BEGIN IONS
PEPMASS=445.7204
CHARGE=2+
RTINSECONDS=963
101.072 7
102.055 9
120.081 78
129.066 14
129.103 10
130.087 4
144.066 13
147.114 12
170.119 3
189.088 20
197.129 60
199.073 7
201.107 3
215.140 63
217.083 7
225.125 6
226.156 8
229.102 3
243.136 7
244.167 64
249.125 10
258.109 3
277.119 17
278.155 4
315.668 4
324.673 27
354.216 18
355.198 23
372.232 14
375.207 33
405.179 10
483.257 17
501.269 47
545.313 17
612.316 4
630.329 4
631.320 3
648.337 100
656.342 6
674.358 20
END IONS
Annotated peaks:
102.055	immonium E
129.103	y1-18
130.087	y1-17
147.114	y1
189.088	a2
199.073	b2-18
217.083	b2
278.155	y2
375.207	y3
545.313	y5
656.342	y6-18
674.358	y6
Match: DTEGLPMK [0.99]
Modifications: none | Formula: C37H63N9O14S | Calculated monoisotopic mass: 889.4215 Da | Matched intensity: 19% | Precursor neutral mass: 889.426 Da | Order not fixed by the main ion series: D1-T2, G4-L5

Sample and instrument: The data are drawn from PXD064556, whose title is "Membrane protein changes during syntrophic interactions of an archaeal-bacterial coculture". The study covers Nitratidesulfovibrio vulgaris str. Hildenborough and Methanococcus maripaludis S2. Experimental condition: material: whole cells; medium: CCMA medium, anaerobic, 37 °C; time: stationary phase. The digestion used trypsin. Spectra were recorded on Orbitrap Exploris 480 using HCD fragmentation.